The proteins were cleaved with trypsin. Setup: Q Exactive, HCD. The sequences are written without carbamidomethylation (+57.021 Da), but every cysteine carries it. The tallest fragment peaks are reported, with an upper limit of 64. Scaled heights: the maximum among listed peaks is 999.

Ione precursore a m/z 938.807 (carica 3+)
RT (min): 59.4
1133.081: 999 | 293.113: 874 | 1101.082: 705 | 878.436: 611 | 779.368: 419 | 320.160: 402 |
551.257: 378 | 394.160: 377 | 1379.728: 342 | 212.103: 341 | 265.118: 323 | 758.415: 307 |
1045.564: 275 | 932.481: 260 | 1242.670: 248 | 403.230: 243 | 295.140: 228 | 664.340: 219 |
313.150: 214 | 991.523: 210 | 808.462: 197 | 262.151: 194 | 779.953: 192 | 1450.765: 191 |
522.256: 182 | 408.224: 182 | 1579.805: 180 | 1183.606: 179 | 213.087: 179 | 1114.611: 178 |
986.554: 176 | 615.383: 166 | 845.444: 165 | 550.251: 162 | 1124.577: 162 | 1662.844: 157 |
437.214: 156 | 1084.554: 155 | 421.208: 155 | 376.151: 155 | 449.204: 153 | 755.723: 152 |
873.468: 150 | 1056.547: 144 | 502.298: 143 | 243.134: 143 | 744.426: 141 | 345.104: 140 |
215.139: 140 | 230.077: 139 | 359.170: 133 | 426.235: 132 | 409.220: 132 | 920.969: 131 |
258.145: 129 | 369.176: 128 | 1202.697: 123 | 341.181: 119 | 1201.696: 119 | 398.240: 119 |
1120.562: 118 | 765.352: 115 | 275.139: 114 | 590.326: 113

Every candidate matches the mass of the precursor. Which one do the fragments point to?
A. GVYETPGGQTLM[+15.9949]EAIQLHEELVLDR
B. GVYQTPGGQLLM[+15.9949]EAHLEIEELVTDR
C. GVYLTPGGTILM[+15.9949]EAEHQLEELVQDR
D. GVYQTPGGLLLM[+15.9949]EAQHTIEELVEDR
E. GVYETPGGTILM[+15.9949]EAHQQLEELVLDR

Choose E, GVYETPGGTILM[+15.9949]EAHQQLEELVLDR. For the b and y ions, the match counts are 11 for A, 3 for B, 1 for C, 2 for D and 17 for E.

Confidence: 99%
Peak assignments:
- internal-PGG, 212.103
- internal-TPGG, 313.150
- b3, 320.160
- internal-YET-H2O, 376.151
- internal-YET, 394.160
- y3, 403.230
- a4, 421.208
- internal-PGGTI, 426.235
- b4, 449.204
- y4, 502.298
- a5, 522.256
- b5, 550.251
- y5, 615.383
- y6, 744.426
- y7, 873.468
- y8, 986.554
- y19²⁺, 1084.554
- y20-CH4SO²⁺, 1101.082
- y9, 1114.611
- y20-NH3²⁺, 1124.577
- y20²⁺, 1133.081
- y21²⁺, 1183.606
- y10, 1242.670
- y11, 1379.728
- y12, 1450.765
- y13, 1579.805
- y14-CH4SO, 1662.844